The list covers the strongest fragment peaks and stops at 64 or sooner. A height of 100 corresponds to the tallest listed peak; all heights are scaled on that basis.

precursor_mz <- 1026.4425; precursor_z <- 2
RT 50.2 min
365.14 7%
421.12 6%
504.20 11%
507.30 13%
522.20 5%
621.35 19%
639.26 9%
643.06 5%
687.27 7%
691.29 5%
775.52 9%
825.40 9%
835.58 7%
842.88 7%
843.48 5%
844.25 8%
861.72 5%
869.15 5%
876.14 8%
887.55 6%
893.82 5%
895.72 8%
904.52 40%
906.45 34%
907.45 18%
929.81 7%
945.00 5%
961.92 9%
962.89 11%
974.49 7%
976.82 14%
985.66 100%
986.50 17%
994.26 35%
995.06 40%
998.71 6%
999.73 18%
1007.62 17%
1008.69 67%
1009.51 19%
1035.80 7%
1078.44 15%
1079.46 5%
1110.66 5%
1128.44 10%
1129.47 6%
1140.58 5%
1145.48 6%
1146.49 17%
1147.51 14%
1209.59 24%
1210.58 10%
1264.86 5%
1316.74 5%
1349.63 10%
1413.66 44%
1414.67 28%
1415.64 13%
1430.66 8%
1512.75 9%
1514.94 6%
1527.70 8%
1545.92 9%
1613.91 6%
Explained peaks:
- y14, 1413.66
- y18^2, 904.52
- y9, 906.45
- y14 isotope, 1414.67
- y12, 1209.59
- b6-H2O, 621.35
- y9 isotope, 907.45
- b11, 1146.49
- y11, 1078.44
- b11 isotope, 1147.51
- y5, 507.30
- b11-H2O, 1128.44
- y12 isotope, 1210.58
- b6, 639.26
- y15, 1512.75
- y19^2, 961.92
- b8-H2O, 825.40
- y17^2, 876.14
- b15-H2O, 1527.70
- b14, 1430.66
- y3, 365.14
- b9, 974.49
- b4-H2O, 421.12
- b5-H2O, 522.20
- b8, 843.48
- y11 isotope, 1079.46
- b13, 1316.74
Candidates: {"EN(deam)GHTVGFMGDGINDAAAM(ox)K": "95%"}
Calculated mass: 2050.8724 Da | Intensity explained: 42% | Bond coverage: 12 of 19 | Neutral mass: 2050.870 Da | Order not shown by the fragments: H4-T5, G7-F8, G10-D11, G12-I13, A18-K20

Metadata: Sampled organism(s): Clostridioides difficile 050-P50-2011. The sample: material: cells (cytoplasmic proteome); genotype: wild type; treatment: high iron; dose: 15 µM iron; time: exponential growth phase; medium: Clostridium difficile minimal medium (CDMM). The sample was digested using trypsin. For these measurements the instrument was LTQ Orbitrap Elite and fragmentation was done by CID. The fragment scans are low resolution (about ±0.5 m/z).